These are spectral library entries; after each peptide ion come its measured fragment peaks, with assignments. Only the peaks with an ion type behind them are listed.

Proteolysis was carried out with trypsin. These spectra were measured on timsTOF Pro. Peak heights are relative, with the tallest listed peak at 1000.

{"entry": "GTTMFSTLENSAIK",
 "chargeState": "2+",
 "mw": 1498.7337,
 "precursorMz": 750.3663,
 "data": [[1109.570, 689, "y10"], [962.505, 1000, "y9"], [944.502, 249, "y9-H2O"], [875.474, 384, "y8"], [774.427, 132, "y7"], [532.303, 306, "y5"], [520.221, 276, "b5-H2O"], [331.229, 95, "y3"]]}
Confidence: 0.99

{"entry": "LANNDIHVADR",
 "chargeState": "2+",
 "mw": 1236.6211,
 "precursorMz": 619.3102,
 "data": [[1124.532, 182, "y10"], [1053.494, 340, "y9"], [939.453, 302, "y8"], [860.406, 110, "b8-NH3"], [825.414, 362, "y7"], [710.385, 479, "y6"], [641.319, 66, "b6"], [610.798, 459, "precursor-NH3 2+"], [597.301, 1000, "y5"], [562.769, 393, "y10 2+"], [554.255, 263, "y10-NH3 2+"], [528.236, 240, "b5"], [527.249, 435, "y9 2+"], [519.237, 90, "y9-NH3 2+ isotope"], [518.735, 79, "y9-NH3 2+"], [511.206, 174, "b5-NH3"], [510.225, 70, "b5-H2O"], [460.249, 303, "y4"], [415.151, 70, "ANND internal"], [361.180, 318, "y3"], [344.115, 65, "NND internal"]]}
Confidence: 0.99

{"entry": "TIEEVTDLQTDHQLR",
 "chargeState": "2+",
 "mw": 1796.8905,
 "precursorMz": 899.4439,
 "data": [[1325.662, 404, "y11"], [1226.597, 585, "y10"], [1125.541, 456, "y9"], [1029.500, 757, "b9"], [1010.527, 419, "y8"], [897.444, 1000, "y7"], [890.946, 357, "precursor-NH3 2+"], [890.432, 415, "precursor-H2O 2+"], [783.866, 419, "y13-NH3 2+"], [769.392, 434, "y6"], [727.863, 261, "y12 2+"], [673.339, 312, "b6"], [651.331, 342, "y5-NH3"], [613.803, 518, "y10 2+"], [572.287, 283, "b5"], [554.285, 261, "b5-H2O"], [553.321, 276, "y4"], [473.223, 629, "b4"], [455.203, 500, "b4-H2O"], [416.254, 360, "y3"]]}
Confidence: 0.99

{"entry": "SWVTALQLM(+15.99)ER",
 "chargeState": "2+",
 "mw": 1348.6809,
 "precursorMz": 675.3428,
 "data": [[1077.562, 374, "y9 isotope"], [1076.556, 353, "y9"], [977.506, 1000, "y8"], [876.451, 540, "y7"], [812.450, 380, "y7-CH4SO"], [805.418, 615, "y6"], [692.330, 638, "y5"], [628.337, 114, "y5-CH4SO"], [474.228, 118, "b4"], [373.185, 109, "b3"], [274.116, 108, "b2"], [246.120, 205, "a2"]]}
Confidence: 0.99